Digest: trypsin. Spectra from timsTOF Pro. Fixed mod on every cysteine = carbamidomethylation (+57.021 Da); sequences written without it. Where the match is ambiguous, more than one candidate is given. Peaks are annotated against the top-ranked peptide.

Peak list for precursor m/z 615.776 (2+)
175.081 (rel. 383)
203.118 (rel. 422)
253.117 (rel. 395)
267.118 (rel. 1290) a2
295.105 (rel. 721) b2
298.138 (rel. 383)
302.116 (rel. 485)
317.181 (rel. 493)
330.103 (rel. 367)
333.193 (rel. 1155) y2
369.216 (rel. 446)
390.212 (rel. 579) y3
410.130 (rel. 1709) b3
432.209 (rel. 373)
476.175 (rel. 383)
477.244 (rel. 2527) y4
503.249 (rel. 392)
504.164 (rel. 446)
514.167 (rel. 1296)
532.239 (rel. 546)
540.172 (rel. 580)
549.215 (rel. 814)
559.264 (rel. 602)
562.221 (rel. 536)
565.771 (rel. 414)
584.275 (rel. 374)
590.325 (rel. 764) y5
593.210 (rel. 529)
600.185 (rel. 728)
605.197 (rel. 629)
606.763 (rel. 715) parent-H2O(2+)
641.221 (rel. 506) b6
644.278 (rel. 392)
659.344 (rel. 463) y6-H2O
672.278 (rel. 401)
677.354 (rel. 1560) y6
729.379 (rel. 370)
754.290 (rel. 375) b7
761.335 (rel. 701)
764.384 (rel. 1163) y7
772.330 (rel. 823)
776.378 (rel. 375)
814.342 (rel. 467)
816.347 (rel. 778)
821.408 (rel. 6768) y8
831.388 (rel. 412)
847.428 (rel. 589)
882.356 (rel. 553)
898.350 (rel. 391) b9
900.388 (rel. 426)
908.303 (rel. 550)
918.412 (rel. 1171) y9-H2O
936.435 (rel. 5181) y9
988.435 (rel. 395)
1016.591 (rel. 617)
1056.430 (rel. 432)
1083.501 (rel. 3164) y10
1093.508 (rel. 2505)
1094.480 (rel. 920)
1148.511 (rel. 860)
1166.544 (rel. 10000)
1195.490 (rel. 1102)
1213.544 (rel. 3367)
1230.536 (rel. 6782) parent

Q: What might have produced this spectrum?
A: M[Oxidation]FDGSSISGWK
Confidence: 0.99
Lower-ranked matches: none

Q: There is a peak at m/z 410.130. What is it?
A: The ion b3 gives the peak at m/z 410.130; it corresponds to the first 3 residues (MFD), charge 1+.

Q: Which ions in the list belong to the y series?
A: y2, y3, y4, y5, y6, y7, y8, y9 and y10.

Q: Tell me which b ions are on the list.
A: b2, b3, b6, b7 and b9.

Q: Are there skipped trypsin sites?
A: The peptide contains none.